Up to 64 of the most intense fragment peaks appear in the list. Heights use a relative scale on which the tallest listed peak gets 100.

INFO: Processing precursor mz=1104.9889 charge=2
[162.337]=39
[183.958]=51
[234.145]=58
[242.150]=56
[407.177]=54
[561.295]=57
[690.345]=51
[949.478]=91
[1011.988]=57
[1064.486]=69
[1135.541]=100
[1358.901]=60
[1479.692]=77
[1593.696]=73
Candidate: DLQGAMDDLDADMKEAESVR (90%)
Modifications: none
Monoisotopic mass: 2207.9675 Da
Mass error: -1.9 ppm
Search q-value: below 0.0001
Precursor neutral mass: 2207.963 Da
Residues the ladder does not order: D1-M6, D7-D10, M13-K14, A16-R20
Ions assigned:
int LQ	242.150
y5+	561.295
y6+	690.345
y8+	949.478
y9+	1064.486
y10+	1135.541
y14+	1593.696

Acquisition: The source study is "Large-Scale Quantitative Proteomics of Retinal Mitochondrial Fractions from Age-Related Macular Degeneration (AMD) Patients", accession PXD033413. The sample was prepared from Homo sapiens. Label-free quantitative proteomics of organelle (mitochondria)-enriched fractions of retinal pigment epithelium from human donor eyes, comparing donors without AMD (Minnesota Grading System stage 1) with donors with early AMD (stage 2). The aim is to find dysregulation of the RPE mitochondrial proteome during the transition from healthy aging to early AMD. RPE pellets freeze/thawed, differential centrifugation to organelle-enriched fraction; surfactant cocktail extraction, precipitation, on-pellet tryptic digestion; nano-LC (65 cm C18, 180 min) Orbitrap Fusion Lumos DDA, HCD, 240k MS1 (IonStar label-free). Experimental condition: material: retinal pigment epithelium, organelle-enriched fraction; clinical group: no AMD (Minnesota Grading System stage 1). Cleavage enzyme: trypsin. MS used: Orbitrap Fusion Lumos.